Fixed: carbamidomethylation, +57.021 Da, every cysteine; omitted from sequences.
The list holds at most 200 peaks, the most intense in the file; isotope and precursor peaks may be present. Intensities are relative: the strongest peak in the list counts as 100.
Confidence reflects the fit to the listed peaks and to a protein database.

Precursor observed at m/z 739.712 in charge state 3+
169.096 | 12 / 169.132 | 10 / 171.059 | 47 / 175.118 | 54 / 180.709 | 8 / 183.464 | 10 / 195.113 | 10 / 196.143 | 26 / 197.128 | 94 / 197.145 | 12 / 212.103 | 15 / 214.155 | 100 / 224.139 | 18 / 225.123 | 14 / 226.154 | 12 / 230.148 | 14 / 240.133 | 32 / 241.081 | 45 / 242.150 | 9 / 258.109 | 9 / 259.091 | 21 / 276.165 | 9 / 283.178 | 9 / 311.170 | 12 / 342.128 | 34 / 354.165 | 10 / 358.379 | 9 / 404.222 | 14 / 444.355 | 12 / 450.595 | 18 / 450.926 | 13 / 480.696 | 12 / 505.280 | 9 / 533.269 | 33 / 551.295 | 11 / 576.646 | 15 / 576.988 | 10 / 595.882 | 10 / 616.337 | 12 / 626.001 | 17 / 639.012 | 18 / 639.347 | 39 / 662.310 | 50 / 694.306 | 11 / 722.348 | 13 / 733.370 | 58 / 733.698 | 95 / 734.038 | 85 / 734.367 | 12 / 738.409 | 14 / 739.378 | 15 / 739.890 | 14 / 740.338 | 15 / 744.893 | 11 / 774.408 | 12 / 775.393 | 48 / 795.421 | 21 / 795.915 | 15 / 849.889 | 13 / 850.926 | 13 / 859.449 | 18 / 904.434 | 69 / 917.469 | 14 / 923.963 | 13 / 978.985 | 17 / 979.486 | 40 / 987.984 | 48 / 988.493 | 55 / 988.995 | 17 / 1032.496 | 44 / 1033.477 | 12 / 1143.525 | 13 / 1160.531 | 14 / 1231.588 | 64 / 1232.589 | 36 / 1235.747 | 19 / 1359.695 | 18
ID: QIEEQTKKAQQELEEQTR with an M+1 precursor (fairly confident, 90%)
Modifications: none
Chemical formula: C91H154N28O36
Explained intensity: 59%
Bonds covered: 11 of 17
Source protein: Moesin (MSN, P26038)
Location: 353-370
Residues whose order the peaks leave open: Q1-I2, E3-K7, A9-Q10
Fragment matches: 175.118 [y1], 214.155 [a2], 224.139 [b2-H2O], 225.123 [b2-NH3], 230.148 [int. TK], 241.081 [int. EE-H2O], 242.150 [b2], 258.109 [int. EQ], 259.091 [int. EE], 276.165 [y2], 354.165 [b3-NH3], 404.222 [y3], 533.269 [y4], 662.310 [y5], 733.370 [parent-H2O³⁺], 733.698 [parent-NH3³⁺], 734.038 [parent-NH3³⁺ isotope], 734.367 [parent-NH3³⁺ 2nd isotope], 739.378 [parent³⁺], 775.393 [y6], 904.434 [y7], 978.985 [y16-H2O²⁺], 979.486 [y16-NH3²⁺], 987.984 [y16²⁺], 988.493 [y16²⁺ isotope], 988.995 [y16²⁺ 2nd isotope], 1032.496 [y8], 1143.525 [y9-NH3], 1231.588 [y10], 1232.589 [y10 isotope], 1359.695 [y11]

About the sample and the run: The sample is from Homo sapiens. Sample details: clinical group: rheumatoid arthritis; material: CD14+ monocytes; method: LC-MS/MS Q Exactive. Peptides were generated by digestion with trypsin. Spectra were acquired by HCD fragmentation.